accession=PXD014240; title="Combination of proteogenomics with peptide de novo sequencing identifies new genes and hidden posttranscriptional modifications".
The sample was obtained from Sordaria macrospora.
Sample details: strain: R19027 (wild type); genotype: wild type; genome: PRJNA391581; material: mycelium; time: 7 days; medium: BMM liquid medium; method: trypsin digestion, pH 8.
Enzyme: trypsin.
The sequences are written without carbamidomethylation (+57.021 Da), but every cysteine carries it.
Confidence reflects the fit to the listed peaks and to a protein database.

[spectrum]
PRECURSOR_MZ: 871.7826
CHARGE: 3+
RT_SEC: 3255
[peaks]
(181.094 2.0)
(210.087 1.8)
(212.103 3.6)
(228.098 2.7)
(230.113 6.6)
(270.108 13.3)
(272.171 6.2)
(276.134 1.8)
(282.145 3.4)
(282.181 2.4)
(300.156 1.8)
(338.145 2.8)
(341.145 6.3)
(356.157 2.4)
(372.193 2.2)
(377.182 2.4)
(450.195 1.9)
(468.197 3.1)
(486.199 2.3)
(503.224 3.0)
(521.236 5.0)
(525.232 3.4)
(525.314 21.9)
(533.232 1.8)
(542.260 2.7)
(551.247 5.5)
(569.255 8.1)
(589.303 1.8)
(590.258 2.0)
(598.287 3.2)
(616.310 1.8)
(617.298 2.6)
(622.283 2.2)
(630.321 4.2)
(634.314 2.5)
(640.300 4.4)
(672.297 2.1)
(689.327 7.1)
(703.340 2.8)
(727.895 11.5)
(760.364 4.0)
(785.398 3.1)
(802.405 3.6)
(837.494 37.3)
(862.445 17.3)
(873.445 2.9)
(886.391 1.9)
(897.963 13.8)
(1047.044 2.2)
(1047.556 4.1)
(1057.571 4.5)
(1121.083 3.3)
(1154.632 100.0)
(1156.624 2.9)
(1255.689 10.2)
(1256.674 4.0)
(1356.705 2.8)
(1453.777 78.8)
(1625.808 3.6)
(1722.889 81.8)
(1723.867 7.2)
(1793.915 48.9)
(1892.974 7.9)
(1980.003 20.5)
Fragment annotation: 272.171 [y2] | 525.314 [y5] | 837.494 [y8] | 1057.571 [y10] | 1154.632 [y11] | 1255.689 [y12] | 1356.705 [y13] | 1453.777 [y14] | 1625.808 [y16] | 1722.889 [y17] | 1793.915 [y18] | 1892.974 [y19] | 1980.003 [y20] | 1047.044 [y21²⁺] | 521.236 [b5] | 634.314 [b6] | 228.098 [b3-H2O] | 356.157 [b4-H2O] | 503.224 [b5-H2O] | 616.310 [b6-H2O] | 617.298 [b6-NH3] | 703.340 [b7-H2O] | 802.405 [b8-H2O] | 873.445 [b9-H2O] | 212.103 [internal-TQ-H2O] | 230.113 [internal-TQ] | 270.108 [internal-PGD] | 276.134 [internal-QF] | 282.145 [internal-PTT-H2O] | 300.156 [internal-PTT] | 341.145 [internal-APGD] | 377.182 [internal-TQF] | 569.255 [internal-PGDPTT] | 630.321 [internal-PGYPSK]
Peptide: GSTQFLSVAPGDPTTPGYPSKPGVPR
Match confidence: 0.99
Modifications: none
Error: +1.0 ppm
Bond coverage: 14 of 25
Measured neutral mass: 2612.326 Da
Order not fixed by the main ion series: G1-F5, G11-D12, G17-Y18, P19-K21, P22-V24, P25-R26